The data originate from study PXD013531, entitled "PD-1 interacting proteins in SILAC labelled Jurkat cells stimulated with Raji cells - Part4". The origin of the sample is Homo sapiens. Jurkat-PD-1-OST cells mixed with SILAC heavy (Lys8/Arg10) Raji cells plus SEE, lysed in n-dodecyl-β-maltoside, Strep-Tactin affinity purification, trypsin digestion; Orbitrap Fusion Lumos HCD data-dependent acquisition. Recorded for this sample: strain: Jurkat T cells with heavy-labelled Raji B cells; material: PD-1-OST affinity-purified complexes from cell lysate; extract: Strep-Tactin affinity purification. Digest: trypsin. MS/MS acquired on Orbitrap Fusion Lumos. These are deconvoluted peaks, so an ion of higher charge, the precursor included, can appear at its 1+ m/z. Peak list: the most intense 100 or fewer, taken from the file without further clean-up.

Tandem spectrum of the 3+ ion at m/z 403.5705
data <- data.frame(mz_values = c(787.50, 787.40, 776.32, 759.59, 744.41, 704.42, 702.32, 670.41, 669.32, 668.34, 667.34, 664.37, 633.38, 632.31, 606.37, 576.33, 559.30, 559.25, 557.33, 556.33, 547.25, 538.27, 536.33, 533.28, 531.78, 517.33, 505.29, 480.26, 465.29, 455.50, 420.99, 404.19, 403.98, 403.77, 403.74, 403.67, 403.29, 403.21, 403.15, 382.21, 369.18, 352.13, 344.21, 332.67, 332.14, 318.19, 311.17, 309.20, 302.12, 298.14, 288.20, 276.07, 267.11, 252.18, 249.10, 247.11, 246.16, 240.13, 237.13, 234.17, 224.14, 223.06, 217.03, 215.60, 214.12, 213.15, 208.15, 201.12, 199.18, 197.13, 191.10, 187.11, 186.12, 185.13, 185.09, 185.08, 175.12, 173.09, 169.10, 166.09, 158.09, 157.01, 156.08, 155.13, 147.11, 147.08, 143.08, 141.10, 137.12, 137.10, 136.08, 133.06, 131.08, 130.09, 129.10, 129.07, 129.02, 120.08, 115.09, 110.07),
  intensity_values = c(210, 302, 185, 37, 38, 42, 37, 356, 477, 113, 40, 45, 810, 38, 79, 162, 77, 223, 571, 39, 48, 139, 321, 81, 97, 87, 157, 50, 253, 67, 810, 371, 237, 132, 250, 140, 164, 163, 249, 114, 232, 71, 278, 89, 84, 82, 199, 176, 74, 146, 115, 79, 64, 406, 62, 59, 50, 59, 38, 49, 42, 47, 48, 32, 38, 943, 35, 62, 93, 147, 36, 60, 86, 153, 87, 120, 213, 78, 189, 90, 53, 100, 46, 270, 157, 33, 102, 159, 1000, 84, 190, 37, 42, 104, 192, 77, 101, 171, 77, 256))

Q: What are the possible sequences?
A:
1) AK(+8)PAEAPAAAAPK(+8) [near certain, 99%]

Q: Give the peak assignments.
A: 137.12 = y1-H2O, 155.13 = y1, 208.15 = b2, 234.17 = y2-H2O, 252.18 = y2, 465.29 = y5, 505.29 = b5, 536.33 = y6, 559.30 = b6-NH3, 576.33 = b6, 633.38 = y7, 704.42 = y8, 744.41 = b8

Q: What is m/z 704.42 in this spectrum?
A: m/z 704.42 is y8: the last 8 residues (APAAAAPK), charge 1+.

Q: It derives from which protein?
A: Dihydrolipoyllysine-residue succinyltransferase component of 2-oxoglutarate dehydrogenase complex, mitochondrial (DLST, P36957), residues 153 to 165.

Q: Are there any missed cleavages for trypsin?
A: None.